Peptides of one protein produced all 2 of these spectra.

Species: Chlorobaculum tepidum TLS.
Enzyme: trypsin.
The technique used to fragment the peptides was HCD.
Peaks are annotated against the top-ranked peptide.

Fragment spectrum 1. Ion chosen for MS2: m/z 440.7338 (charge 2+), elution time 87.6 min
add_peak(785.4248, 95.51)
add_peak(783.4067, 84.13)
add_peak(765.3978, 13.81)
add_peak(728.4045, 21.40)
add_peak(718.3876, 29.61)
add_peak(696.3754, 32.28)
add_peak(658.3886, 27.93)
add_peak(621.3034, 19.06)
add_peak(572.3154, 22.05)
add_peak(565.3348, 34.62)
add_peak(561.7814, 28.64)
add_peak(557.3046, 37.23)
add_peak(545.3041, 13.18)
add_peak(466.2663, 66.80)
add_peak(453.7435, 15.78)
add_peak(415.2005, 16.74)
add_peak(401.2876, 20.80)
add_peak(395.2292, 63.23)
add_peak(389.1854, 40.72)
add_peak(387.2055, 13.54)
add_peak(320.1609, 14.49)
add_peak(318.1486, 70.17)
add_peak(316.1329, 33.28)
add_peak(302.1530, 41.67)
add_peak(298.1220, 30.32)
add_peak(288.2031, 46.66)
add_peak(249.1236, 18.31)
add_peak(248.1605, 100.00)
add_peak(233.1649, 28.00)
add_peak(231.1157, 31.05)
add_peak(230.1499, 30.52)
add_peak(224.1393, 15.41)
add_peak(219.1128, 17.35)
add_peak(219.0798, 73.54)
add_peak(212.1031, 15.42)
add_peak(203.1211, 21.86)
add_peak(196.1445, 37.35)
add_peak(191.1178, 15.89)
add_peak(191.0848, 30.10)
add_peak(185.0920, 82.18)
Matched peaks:
* 248.1605 = y2
* 395.2292 = y3
* 466.2663 = y4
* 565.3348 = y5
* 696.3754 = y6
* 783.4067 = y7
* 185.0920 = b2
* 316.1329 = b3
* 415.2005 = b4
* 230.1499 = y2-H2O
* 765.3978 = y7-H2O
* 298.1220 = b3-H2O
* 387.2055 = a4
* 191.0848 = internal SM-CO
* 191.1178 = internal AF-CO
* 203.1211 = internal MV-CO
* 219.0798 = internal SM
* 219.1128 = internal AF
* 231.1157 = internal MV
* 249.1236 = internal FT
* 302.1530 = internal MVA
* 318.1486 = internal SMV
* 320.1609 = internal AFT
* 389.1854 = internal SMVA
Likeliest peptide: PSMVAFTK
Estimated confidence: firm, 99%

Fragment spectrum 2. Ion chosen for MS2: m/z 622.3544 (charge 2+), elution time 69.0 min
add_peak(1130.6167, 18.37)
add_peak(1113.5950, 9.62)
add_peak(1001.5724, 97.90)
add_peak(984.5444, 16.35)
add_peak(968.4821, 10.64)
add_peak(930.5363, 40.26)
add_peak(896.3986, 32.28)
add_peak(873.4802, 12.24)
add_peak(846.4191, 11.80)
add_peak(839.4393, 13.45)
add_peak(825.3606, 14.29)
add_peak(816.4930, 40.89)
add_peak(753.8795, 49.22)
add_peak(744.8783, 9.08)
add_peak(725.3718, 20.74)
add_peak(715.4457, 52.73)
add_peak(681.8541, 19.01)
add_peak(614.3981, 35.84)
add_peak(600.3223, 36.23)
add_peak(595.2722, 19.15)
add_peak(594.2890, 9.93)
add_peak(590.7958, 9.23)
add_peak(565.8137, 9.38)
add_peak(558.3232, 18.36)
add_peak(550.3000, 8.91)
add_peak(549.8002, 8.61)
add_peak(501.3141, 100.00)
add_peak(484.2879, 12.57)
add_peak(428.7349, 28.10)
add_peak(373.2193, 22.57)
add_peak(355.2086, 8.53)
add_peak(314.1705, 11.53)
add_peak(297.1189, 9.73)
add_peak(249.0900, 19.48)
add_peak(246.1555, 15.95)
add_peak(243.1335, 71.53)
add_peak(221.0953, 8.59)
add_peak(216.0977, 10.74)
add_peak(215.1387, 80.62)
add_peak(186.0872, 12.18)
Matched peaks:
* 501.3141 = y4
* 614.3981 = y5
* 715.4457 = y6
* 816.4930 = y7
* 930.5363 = y8
* 1001.5724 = y9
* 1130.6167 = y10
* 565.8137 = y10^2+
* 243.1335 = b2
* 314.1705 = b3
* 484.2879 = y4-NH3
* 984.5444 = y9-NH3
* 1113.5950 = y10-NH3
* 215.1387 = a2
* 186.0872 = internal AN
* 216.0977 = internal NT
* 355.2086 = internal PTR
Likeliest peptide: IEANTTIPTRK
Estimated confidence: firm, 99%

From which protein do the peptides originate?
Chaperone protein DnaK (dnaK, Q8KEP3).

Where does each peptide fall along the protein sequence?
PSMVAFTK (37-44), IEANTTIPTRK (405-415).

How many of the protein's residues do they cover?
The sequence coverage is 19 of 633 residues, equal to 3%.